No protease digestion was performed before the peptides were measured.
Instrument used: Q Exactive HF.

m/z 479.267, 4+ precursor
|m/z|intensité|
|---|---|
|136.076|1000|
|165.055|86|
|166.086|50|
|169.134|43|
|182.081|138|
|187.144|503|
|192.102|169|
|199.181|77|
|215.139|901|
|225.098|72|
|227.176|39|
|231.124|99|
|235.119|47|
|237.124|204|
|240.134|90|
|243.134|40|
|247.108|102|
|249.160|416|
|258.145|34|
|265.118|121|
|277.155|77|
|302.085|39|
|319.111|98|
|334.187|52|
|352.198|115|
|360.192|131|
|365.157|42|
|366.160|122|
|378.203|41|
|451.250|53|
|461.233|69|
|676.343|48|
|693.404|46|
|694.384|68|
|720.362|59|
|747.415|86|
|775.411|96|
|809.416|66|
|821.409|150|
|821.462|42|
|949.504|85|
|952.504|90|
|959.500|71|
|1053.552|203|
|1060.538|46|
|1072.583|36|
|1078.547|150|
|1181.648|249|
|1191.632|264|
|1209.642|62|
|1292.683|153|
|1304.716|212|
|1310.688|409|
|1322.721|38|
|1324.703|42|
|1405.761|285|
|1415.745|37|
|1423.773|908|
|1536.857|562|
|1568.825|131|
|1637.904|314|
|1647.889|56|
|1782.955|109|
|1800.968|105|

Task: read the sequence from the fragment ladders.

The precursor appears at m/z 479.267 with charge 4+; its neutral mass is 1913.039 Da.

Reading from the C-terminal end, the y series starts at water plus a proton (19.018):
y2 215.139: +196.121 = a mass that would fit P + V
y3 352.198: +137.059 = H
y 693.404: +341.206 = a stretch that the mass alone does not identify
y 821.462: +128.058 = Q
y 952.504: +131.042 = M
y 1053.552: +101.048 = T
y 1181.648: +128.096 = K
y 1310.688: +129.040 = E
y 1423.773: +113.085 = L/I
y 1536.857: +113.084 = L/I
y 1637.904: +101.047 = T
y 1800.968: +163.064 = Y
Spacing between the final y ion and MH+: 113.08 = L/I

b ions: N-terminus first, starting mass one proton (1.007):
b2 277.155: +276.148 = a mass that would fit L/I + Y
b3 378.203: +101.048 = T

So far the sequence reads LYTLLEKTMQ(341.206 Da)H(196.121 Da), with masses in place of the unread parts. L = Leu or Ile.

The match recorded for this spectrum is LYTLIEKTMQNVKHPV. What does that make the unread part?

- NVK: calculated 341.206, observed 341.206
- PV: calculated 196.121, observed 196.121
Calculated mass 1913.044 Da; observed 1913.039 Da.

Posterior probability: 99%
Matched peaks:
136.076 → imm. Y
199.181 → int(LI-CO)
215.139 → y2
227.176 → int(LI)
235.119 → int(HP)
237.124 → int(YT-CO)
240.134 → int(EK-H2O)
243.134 → int(IE)
247.108 → int(YT-H2O)
249.160 → a2
258.145 → int(EK)
265.118 → int(YT)
277.155 → b2
334.187 → y3-H2O
352.198 → y3
360.192 → b3-H2O
378.203 → b3
693.404 → y6
821.462 → y7
952.504 → y8
1053.552 → y9
1181.648 → y10
1292.683 → y11-H2O
1310.688 → y11
1405.761 → y12-H2O
1423.773 → y12
1536.857 → y13
1637.904 → y14
1782.955 → y15-H2O
1800.968 → y15